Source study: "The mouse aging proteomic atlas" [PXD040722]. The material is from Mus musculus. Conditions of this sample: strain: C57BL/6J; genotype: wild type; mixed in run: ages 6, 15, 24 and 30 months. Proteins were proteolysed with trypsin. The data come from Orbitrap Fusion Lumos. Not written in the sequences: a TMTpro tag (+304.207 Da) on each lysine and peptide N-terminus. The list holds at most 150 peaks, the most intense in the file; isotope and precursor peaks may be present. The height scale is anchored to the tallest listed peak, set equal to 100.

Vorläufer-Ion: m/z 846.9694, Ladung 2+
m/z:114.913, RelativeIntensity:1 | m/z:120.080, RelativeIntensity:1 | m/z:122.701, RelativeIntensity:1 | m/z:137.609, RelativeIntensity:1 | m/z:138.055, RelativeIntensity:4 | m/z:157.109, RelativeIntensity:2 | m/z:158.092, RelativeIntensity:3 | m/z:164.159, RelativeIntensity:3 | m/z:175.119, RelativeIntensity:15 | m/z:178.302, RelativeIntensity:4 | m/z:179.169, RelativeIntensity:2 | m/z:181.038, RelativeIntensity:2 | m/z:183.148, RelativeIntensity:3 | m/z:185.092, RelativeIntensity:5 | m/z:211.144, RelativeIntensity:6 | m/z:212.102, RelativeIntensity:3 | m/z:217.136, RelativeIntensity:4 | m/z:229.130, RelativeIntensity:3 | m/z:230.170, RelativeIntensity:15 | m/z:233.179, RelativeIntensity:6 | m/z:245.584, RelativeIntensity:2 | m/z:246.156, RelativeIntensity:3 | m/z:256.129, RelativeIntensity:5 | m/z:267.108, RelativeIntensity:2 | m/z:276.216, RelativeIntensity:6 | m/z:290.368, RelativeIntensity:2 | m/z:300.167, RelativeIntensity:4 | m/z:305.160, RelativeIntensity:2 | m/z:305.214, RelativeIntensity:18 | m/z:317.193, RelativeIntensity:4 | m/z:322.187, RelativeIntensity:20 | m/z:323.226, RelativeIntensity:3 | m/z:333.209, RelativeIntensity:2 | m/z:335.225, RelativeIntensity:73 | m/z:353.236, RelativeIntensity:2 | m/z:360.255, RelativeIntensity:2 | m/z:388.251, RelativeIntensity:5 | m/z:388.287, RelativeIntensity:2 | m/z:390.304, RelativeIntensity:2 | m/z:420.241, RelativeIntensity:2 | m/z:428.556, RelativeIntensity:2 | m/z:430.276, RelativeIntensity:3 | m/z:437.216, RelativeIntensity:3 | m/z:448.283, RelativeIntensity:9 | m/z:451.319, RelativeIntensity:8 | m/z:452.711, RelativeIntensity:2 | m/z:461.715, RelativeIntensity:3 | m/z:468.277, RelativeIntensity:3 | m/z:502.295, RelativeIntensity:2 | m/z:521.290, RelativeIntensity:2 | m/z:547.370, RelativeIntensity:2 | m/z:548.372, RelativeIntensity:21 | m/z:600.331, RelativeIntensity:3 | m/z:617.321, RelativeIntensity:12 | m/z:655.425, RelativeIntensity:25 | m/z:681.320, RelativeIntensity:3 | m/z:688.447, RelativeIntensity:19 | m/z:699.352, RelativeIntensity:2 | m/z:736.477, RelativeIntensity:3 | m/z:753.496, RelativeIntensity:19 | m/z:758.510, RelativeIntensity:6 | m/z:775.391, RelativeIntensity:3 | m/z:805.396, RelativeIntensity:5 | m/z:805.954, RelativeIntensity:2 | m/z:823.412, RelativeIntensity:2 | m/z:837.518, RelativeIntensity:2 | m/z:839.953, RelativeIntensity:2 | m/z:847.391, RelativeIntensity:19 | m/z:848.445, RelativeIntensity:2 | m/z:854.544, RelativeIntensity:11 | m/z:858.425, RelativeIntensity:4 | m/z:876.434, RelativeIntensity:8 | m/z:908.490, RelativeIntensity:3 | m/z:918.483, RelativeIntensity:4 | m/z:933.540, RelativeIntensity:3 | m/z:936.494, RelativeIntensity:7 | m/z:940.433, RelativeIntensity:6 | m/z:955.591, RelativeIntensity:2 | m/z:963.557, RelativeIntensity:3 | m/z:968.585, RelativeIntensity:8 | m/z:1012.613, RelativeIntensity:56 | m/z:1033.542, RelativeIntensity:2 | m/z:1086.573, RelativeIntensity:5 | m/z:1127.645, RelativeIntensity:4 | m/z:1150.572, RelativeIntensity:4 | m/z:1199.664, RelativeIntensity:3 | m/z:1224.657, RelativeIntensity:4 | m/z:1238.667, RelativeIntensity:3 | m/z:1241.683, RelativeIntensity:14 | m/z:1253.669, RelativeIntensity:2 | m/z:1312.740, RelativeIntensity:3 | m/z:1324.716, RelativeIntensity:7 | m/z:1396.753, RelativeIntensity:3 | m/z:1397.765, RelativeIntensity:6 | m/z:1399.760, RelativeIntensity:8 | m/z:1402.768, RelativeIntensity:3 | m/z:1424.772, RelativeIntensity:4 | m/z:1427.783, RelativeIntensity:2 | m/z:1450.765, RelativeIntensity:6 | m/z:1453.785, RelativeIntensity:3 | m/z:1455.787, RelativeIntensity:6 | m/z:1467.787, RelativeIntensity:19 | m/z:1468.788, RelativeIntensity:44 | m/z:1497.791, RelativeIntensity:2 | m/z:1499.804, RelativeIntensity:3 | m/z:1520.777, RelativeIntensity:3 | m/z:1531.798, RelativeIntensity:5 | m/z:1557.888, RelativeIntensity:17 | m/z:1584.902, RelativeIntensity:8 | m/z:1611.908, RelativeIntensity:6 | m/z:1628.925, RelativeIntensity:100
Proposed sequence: M(ox)NDGTTPLILAAR
Match confidence: 99%
Elemental formula: C66[13C]7H126N18[15N]2O23S
Monoisotopic mass: 1691.9201 Da
Precursor error: +2.5 ppm
Explained intensity: 26%
Bonds covered: 11 of 12
Annotation:
  175.119 y(1)
  246.156 y(2)
  317.193 y(3)
  430.276 y(4)
  753.496 y(7)
  854.544 y(8)
  955.591 y(9)
  1012.613 y(10)
  1127.645 y(11)
  1241.683 y(12)
  681.320 b(3)
  940.433 b(6)
  1150.572 b(8)
  157.109 y(1)-H2O
  158.092 y(1)-NH3
  229.130 y(2)-NH3
  300.167 y(3)-NH3
  736.477 y(7)-NH3
  837.518 y(8)-NH3
  1224.657 y(12)-NH3
  502.295 b(2)-CH4SO
  617.321 b(3)-CH4SO
  775.391 b(5)-CH4SO
  876.434 b(6)-CH4SO
  1086.573 b(8)-CH4SO
  1199.664 b(9)-CH4SO
  1312.740 b(10)-CH4SO
  305.214 cleaved tag